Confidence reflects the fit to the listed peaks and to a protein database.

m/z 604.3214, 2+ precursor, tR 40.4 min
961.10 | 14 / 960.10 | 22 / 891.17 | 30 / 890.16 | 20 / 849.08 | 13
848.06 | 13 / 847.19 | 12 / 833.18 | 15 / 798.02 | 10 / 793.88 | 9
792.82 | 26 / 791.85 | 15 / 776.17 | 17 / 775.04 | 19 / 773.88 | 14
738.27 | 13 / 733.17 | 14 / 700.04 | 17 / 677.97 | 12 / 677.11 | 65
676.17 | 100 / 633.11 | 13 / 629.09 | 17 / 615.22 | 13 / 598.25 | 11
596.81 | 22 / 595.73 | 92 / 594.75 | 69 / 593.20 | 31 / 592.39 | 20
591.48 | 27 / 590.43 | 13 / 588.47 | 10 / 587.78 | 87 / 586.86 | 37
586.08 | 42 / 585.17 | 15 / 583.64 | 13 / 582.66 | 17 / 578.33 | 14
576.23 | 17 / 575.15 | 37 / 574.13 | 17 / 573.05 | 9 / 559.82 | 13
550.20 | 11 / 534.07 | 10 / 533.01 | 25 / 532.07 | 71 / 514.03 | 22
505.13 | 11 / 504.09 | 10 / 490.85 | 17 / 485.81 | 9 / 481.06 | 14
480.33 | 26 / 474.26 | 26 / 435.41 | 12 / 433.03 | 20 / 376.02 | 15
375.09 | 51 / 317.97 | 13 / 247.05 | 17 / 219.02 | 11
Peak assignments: {"y(3) +TVR": 375.09, "y(4) +V": 474.26, "y(5) +T": 575.15, "y(6) +T": 676.17, "y(8) +DV": 890.16, "b(3) +GPY": 317.97, "b(4) +D": 433.03, "b(5) +V": 532.07, "b(6) +T": 633.11, "b(8) +TV": 833.18, "b(5)-H2O": 514.03, "y(3) isotope": 376.02, "b(5) isotope": 533.01, "y(5) isotope": 576.23}
Ranked matches:
- GPYDVTTVTVR, 99%
PTMs: none
Error: +3.1 ppm
Share of listed intensity explained: 29%
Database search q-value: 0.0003
Neutral mass: 1206.628 Da
Order not shown by the fragments: G1-Y3, T9-R11

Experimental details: Peptides were generated by digestion with trypsin. Fragmentation was done with CID. The fragment scans are low resolution (about ±0.5 m/z).